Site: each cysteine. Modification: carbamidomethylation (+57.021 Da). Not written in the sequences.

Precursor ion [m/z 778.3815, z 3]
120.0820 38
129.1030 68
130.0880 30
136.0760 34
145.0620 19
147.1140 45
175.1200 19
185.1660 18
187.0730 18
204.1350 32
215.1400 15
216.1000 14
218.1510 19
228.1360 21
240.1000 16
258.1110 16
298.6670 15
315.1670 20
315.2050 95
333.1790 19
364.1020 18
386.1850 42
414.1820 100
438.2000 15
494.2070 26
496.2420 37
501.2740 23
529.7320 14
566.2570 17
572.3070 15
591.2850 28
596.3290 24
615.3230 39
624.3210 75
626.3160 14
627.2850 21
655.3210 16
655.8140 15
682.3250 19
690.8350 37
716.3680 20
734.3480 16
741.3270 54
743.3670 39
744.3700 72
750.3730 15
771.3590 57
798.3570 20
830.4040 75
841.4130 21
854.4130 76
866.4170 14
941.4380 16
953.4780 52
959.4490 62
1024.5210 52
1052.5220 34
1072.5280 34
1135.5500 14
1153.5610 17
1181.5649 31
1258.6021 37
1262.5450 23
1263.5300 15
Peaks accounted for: 854.4130 -> y(7), 744.3700 -> b(8), 129.1030 -> y(1)-H2O, 741.3270 -> y(6), 1024.5210 -> y(9), 953.4780 -> y(8), 147.1140 -> y(1), 615.3230 -> b(7), 690.8350 -> b(14)²⁺, 496.2420 -> y(4), 1052.5220 -> b(11), 136.0760 -> immonium Y, 204.1350 -> y(2), 1181.5649 -> b(12), 130.0880 -> y(1)-NH3, 591.2850 -> b(12)²⁺, 841.4130 -> b(9), 627.2850 -> y(5), 228.1360 -> internal GGL, 315.1670 -> y(3)-H2O, 145.0620 -> b(2), 682.3250 -> b(14)-NH3²⁺, 333.1790 -> y(3), 1153.5610 -> a(12), 566.2570 -> internal PPNEQ, 655.3210 -> b(13)²⁺, 438.2000 -> internal EPPN, 1135.5500 -> y(10)-NH3
Assignment: SGSGGLREPPNEQAVLNMYEGK
ID confidence: 99%
Modified residues: none | Theoretical neutral mass: 2332.1118 Da | Error: +4.7 ppm | Cleavages seen: 15 of 21 | Source protein: Prefoldin subunit 2 (PFD2, Q9LJ98) | Precursor neutral mass: 2332.123 Da | Order not shown by the fragments: S1-G2, S3-R7, P10-N11

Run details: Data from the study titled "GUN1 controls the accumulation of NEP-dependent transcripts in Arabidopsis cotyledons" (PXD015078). The sample was sourced from Arabidopsis thaliana. Conditions of this sample: strain: Col-0; genotype: wild type; material: seedlings (cotyledons); treatment: lincomycin; time: 6 days after sowing; extract: soluble protein fraction. Proteins were digested with trypsin. The peptides were measured on Q Exactive.